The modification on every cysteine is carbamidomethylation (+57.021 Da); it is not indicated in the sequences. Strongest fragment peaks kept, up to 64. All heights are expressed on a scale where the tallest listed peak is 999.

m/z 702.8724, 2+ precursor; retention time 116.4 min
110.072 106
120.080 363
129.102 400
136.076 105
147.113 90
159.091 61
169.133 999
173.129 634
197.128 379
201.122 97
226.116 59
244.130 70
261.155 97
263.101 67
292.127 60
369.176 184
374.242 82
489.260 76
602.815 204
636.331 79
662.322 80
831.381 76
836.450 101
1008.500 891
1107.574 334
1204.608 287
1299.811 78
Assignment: SLPVGN[Deamidated]TVFDLNK (very high, 98%)
Modifications: deamidation on N6 | Mass error: +0.4 ppm | Share of listed intensity explained: 90% | Cleavages seen: 9 of 12 | Neutral mass: 1403.730 Da | Stretches of unproven order: S1-L2, G5-N6, T7-V8
Interpreted peaks:
imm(F): 120.080
y1-H2O: 129.102
y1: 147.113
internal-PV-CO: 169.133
a2: 173.129
internal-PV: 197.128
b2: 201.122
y2-NH3: 244.130
y2: 261.155
internal-FD: 263.101
internal-PVGN[Deamidated]: 369.176
y3: 374.242
y4: 489.260
y11++: 602.815
y5: 636.331
y7: 836.450
y9: 1008.500
y10: 1107.574
y11: 1204.608

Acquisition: Digestion of the proteins employed trypsin. Tandem mass spectra were obtained on Q Exactive Plus.